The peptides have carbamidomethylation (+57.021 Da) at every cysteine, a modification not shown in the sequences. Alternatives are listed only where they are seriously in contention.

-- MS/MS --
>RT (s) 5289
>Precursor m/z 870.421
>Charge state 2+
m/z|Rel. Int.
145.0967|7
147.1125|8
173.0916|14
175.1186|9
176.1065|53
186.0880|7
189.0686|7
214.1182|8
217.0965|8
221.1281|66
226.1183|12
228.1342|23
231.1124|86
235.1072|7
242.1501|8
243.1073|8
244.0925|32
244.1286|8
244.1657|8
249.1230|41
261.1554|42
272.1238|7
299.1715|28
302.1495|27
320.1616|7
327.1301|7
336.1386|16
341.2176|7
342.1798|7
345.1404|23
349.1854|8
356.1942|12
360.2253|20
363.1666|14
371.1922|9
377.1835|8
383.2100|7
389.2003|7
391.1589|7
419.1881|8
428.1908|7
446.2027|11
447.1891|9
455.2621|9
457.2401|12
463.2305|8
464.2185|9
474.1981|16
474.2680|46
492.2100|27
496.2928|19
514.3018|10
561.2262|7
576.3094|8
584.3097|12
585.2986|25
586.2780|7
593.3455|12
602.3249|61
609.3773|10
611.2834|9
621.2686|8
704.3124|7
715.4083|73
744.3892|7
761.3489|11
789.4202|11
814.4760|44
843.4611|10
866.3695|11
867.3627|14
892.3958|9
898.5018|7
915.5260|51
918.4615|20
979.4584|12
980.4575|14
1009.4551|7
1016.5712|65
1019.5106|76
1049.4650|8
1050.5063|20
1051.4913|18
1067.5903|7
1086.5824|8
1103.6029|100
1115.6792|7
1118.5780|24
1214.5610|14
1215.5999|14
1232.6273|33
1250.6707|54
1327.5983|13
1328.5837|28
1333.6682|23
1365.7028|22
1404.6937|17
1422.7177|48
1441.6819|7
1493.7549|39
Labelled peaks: 175.1186: y1+ +R, 349.1854: y3+ +SS, 576.3094: y5+ +LN, 789.4202: y7+ +NV, 918.4615: y8+ +E, 1019.5106: y9+ +T, 1118.5780: y10+ +V, 1232.6273: y11+ +N, 1333.6682: y12+ +T, 1404.6937: y13+ +A, 189.0686: b2+ +GM, 336.1386: b3+ +F, 446.2027: y4-NH3+, 1215.5999: y11-NH3+, 704.3124: b7-NH3+
ID: GMFATNVTENVLNSSR
Estimated confidence: fairly confident
Chemical formula: C72H118N22O26S
Calculated mass: 1738.8308 Da
Matched intensity: 14%
Cleavages seen: 11 of 15
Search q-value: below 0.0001
Protein match: Glycerol-3-phosphate acyltransferase 1, mitochondrial (GPAM, Q9HCL2)
Residues: 123-138
Measured neutral mass: 1738.827 Da
Order not shown by the fragments: G1-M2, N10-V11, L12-N13

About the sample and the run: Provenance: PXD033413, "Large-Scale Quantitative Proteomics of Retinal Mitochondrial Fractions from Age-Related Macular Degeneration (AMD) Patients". Derived from Homo sapiens. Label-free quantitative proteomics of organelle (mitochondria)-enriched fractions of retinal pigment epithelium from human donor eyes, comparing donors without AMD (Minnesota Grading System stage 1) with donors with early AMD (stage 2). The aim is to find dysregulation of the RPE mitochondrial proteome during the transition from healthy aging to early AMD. The proteins were cleaved with trypsin. Data were collected on Orbitrap Fusion Lumos.